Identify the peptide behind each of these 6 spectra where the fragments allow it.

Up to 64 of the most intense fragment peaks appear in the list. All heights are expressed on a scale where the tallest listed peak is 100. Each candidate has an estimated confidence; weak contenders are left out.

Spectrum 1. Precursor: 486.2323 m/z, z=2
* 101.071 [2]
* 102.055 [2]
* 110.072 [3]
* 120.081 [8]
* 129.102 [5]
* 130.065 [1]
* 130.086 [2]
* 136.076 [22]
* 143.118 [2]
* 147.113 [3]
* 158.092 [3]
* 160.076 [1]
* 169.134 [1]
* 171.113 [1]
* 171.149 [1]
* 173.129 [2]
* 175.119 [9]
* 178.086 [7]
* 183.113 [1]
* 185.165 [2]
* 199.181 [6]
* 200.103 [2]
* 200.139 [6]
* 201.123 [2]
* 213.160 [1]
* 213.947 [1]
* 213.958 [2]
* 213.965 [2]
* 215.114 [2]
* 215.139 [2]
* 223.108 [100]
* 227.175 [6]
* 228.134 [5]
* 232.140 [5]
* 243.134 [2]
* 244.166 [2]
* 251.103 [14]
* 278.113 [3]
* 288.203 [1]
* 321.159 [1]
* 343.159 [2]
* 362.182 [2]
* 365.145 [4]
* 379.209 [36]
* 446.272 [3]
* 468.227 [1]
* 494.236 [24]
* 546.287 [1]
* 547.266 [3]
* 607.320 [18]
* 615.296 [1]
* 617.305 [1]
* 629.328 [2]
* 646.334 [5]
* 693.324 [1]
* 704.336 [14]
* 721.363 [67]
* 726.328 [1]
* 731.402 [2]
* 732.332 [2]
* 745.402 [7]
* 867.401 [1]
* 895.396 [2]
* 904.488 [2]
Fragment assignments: 175.119 is y1 +R, 232.140 is y2 +G, 379.209 is y3 +F, 494.236 is y4 +D, 607.320 is y5 +L, 721.363 is y6 +N, 251.103 is b2 +SY, 365.145 is b3 +N, 158.092 is y1-NH3, 215.114 is y2-NH3, 362.182 is y3-NH3, 704.336 is y6-NH3, 867.401 is y7-NH3, 223.108 is a2, 200.139 is internal-NL-CO, 228.134 is internal-NL, 278.113 is internal-YN, 343.159 is internal-NLD, 120.081 is F immonium, 136.076 is Y immonium
Best match: SYNLDFGR
Posterior probability: 99%
PTMs: none

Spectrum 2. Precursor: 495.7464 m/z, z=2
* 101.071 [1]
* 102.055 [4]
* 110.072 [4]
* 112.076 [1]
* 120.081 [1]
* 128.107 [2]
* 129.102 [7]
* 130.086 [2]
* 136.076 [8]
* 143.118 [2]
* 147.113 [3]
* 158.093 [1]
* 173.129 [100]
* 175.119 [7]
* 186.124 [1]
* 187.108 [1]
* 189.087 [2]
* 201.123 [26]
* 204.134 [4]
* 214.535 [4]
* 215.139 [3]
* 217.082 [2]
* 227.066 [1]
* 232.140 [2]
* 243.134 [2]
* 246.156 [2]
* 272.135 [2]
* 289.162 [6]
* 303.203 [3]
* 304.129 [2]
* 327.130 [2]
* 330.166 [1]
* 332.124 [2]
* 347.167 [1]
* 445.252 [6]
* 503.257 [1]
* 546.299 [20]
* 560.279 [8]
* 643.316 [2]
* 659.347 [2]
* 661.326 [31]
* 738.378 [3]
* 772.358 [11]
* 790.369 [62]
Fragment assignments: 175.119 is y1 +R, 289.162 is y2 +N, 445.252 is y3 +K[Formyl], 546.299 is y4 +T, 661.326 is y5 +D, 790.369 is y6 +E, 201.123 is b2 +SL, 330.166 is b3 +E, 158.093 is y1-NH3, 272.135 is y2-NH3, 643.316 is y5-H2O, 772.358 is y6-H2O, 173.129 is a2, 189.087 is internal-DT-CO, 215.139 is internal-LE-CO, 217.082 is internal-DT, 243.134 is internal-LE, 102.055 is E immonium
Best match: SLEDTK[Formyl]NR
Posterior probability: 90%
PTMs: formylation on K6

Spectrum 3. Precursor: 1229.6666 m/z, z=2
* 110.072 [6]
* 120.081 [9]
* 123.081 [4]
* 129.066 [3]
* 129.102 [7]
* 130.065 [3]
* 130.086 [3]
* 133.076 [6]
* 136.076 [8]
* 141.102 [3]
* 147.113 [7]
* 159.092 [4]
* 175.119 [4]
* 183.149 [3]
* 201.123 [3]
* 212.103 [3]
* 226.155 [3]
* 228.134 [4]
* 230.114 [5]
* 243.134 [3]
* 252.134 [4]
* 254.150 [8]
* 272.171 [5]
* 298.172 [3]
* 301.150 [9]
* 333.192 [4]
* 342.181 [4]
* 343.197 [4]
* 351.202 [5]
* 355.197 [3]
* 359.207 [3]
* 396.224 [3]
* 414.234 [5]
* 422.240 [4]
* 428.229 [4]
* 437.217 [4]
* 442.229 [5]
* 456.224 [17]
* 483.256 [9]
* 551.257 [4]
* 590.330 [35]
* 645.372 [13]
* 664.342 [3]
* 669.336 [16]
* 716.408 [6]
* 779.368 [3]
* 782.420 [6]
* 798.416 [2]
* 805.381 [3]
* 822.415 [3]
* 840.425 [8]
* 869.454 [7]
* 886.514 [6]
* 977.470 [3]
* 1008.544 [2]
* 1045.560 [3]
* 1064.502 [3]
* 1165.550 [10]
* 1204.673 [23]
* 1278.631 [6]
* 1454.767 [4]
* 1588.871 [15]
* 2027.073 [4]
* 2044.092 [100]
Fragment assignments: 147.113 is y1 +K, 351.202 is y3 +GF, 422.240 is y4 +A, 590.330 is y6 +PA, 1008.544 is y10, 1204.673 is y12 +PV, 1588.871 is y16, 2044.092 is y20, 201.123 is b2 +LS, 343.197 is b4 +AA, 414.234 is b5 +A, 869.454 is b9, 129.102 is y1-H2O, 130.086 is y1-NH3, 333.192 is y3-H2O, 2027.073 is y20-NH3, 254.150 is b3-H2O, 396.224 is b5-H2O, 129.066 is internal-AG, 212.103 is internal-NP, 230.114 is internal-SAA, 301.150 is internal-SAAA, 342.181 is internal-PPF, 456.224 is internal-PPFN, 120.081 is F immonium
Best match: LSAAAPPFNPSTVPVFGTIPAAGFK picked at isotope +1
Posterior probability: 90%
PTMs: none

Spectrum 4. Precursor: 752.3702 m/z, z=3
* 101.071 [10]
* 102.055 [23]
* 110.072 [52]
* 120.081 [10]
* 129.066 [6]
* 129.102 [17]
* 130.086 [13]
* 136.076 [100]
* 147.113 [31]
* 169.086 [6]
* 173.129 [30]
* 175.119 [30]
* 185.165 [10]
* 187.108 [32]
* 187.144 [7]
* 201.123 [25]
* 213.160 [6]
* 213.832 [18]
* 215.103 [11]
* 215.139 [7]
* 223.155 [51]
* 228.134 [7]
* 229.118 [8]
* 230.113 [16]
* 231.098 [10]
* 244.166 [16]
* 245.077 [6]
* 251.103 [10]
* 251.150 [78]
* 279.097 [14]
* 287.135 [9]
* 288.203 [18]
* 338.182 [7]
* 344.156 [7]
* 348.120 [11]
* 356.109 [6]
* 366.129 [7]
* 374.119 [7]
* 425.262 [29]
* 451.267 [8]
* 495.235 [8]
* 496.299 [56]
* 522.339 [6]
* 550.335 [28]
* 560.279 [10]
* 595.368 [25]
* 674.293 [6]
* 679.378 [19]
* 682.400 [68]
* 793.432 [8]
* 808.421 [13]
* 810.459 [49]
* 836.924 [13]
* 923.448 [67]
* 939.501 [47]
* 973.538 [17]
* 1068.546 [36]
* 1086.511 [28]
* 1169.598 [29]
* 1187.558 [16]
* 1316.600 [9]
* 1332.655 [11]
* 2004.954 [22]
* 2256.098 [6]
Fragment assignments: 175.119 is y1 +R, 288.203 is y2 +I, 425.262 is y3 +H, 496.299 is y4 +A, 595.368 is y5 +V, 682.400 is y6 +S, 810.459 is y7 +Q, 939.501 is y8 +E, 1068.546 is y9 +E, 1169.598 is y10 +T, 1332.655 is y11 +Y, 2004.954 is y17, 251.150 is b2 +HL, 338.182 is b3 +S, 451.267 is b4 +L, 550.335 is b5 +V, 679.378 is b6 +E, 808.421 is b7 +E, 923.448 is b8 +D, 1086.511 is b9 +Y, 1187.558 is b10 +T, 1316.600 is b11 +E, 793.432 is y7-NH3, 223.155 is a2, 522.339 is a5, 173.129 is internal-LS-CO, 185.165 is internal-LV-CO, 187.108 is internal-SV, 201.123 is internal-LS, 213.160 is internal-LV, 229.118 is internal-VE, 231.098 is internal-TE, 245.077 is internal-ED, 251.103 is internal-DY-CO, 279.097 is internal-DY, 356.109 is internal-EED-H2O, 374.119 is internal-EED, 101.071 is Q immonium, 102.055 is E immonium, 110.072 is H immonium, 136.076 is Y immonium
Best match: HLSLVEEDYTEEQSVAHIR
Posterior probability: 99%
PTMs: none

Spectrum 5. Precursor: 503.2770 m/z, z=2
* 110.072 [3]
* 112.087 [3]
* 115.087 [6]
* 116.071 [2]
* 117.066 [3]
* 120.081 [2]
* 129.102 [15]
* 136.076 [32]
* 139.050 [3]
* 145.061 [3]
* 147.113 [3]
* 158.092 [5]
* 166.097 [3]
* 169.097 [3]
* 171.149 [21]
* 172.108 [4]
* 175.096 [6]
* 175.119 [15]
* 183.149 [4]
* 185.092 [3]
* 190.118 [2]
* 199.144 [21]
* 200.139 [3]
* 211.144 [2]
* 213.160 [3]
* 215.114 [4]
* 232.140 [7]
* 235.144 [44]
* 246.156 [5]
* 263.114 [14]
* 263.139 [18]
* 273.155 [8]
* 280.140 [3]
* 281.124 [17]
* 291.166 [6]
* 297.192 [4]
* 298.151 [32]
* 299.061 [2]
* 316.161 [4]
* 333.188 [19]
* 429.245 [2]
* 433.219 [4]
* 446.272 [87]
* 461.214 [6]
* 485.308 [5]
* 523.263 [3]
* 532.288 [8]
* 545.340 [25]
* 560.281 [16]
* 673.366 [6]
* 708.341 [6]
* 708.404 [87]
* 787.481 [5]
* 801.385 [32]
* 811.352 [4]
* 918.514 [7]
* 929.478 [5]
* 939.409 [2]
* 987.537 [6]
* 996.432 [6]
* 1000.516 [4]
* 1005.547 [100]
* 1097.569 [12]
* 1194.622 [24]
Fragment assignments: 175.119 is y1 +R, 232.140 is y2 +G, 333.188 is y3 +T, 673.366 is b6, 158.092 is y1-NH3, 215.114 is y2-NH3, 316.161 is y3-NH3, 200.139 is a3, 1005.547 is precursor, 112.087 is R-NH3 immonium
Best match: IGGW[Dioxidation]VKTGR
Posterior probability: 25%
Lower-ranked matches: STGRTIGTGR (25%)
Different peptides fit this precursor.

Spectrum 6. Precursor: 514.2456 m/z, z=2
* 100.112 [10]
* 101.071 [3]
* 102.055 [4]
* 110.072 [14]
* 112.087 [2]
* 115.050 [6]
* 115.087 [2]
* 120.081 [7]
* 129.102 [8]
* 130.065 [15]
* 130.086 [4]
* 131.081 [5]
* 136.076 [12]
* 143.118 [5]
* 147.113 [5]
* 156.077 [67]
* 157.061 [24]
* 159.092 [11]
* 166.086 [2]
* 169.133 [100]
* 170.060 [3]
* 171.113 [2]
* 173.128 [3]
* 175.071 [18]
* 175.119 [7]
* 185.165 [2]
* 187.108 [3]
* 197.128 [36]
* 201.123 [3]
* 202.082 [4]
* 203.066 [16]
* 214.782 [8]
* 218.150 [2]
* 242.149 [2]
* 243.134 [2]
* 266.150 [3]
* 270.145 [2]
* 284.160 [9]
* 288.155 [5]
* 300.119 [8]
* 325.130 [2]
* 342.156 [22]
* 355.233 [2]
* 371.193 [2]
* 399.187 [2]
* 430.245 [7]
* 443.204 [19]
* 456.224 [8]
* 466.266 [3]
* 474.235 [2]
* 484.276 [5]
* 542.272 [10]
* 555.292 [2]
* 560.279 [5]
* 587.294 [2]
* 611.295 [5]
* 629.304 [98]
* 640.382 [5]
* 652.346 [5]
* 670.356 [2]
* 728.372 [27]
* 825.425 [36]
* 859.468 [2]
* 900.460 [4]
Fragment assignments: 156.077 is y1 +H, 342.156 is y2 +W, 443.204 is y3 +T, 542.272 is y4 +V, 629.304 is y5 +S, 728.372 is y6 +V, 825.425 is y7 +P, 203.066 is b2 +SD, 300.119 is b3 +P, 399.187 is b4 +V, 611.295 is y5-H2O, 175.071 is a2, 371.193 is a4, 169.133 is internal-PV-CO, 173.128 is internal-VT-CO, 187.108 is internal-VS, 197.128 is internal-PV, 201.123 is internal-VT, 266.150 is internal-PVS-H2O, 270.145 is internal-SVT-H2O, 284.160 is internal-PVS, 288.155 is internal-SVT, 474.235 is internal-SVTW, 484.276 is internal-PVSVT, 670.356 is internal-PVSVTW, 110.072 is H immonium, 159.092 is W immonium
Best match: SDPVSVTWH
Posterior probability: 99%
PTMs: none

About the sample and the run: Origin (species): Nicotiana benthamiana. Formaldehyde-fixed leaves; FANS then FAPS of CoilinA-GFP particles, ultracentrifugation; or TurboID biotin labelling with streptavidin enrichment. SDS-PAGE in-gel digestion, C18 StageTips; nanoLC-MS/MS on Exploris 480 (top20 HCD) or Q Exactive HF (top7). Protease: trypsin. Charge deconvolution was applied to those fragments whose charge was readable.